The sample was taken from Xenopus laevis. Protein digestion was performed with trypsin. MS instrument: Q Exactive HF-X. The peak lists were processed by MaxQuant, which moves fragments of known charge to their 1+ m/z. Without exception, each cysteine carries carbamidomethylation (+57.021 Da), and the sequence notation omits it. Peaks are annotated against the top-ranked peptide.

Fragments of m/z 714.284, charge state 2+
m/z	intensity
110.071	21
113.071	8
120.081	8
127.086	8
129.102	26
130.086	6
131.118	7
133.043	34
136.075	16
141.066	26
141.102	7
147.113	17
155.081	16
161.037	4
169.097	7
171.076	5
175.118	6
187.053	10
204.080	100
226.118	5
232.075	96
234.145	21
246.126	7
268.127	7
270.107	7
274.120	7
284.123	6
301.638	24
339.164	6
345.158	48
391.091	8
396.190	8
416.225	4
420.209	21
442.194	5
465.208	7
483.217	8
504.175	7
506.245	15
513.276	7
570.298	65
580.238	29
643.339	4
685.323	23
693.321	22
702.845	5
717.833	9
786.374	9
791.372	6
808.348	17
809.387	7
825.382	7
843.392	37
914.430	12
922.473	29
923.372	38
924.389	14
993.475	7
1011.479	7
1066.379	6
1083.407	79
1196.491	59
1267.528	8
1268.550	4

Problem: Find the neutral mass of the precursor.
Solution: The expression (m/z − 1.00728) × 2 evaluates to 1426.553 Da.

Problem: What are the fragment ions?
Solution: 129.102 [y1-H2O+]; 130.086 [y1-NH3+]; 133.043 [a1+]; 147.113 [y1+]; 204.080 [a2+]; 232.075 [b2+]; 234.145 [y2+]; 246.126 [internal LC-CO]; 274.120 [internal LC]; 345.158 [b3+]; 391.091 [internal CDD]; 420.209 [y4+]; 504.175 [internal LCDD]; 580.238 [y5+]; 693.321 [y6+]; 808.348 [y7+]; 923.372 [y8+]; 1066.379 [y9-NH3+]; 1083.407 [y9+]; 1196.491 [y10+]; 1267.528 [y11+]

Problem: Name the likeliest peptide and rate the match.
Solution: CALCDDLCGESK (very strong)

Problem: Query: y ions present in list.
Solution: y1, y2, y4, y5, y6, y7, y8, y9, y10 and y11.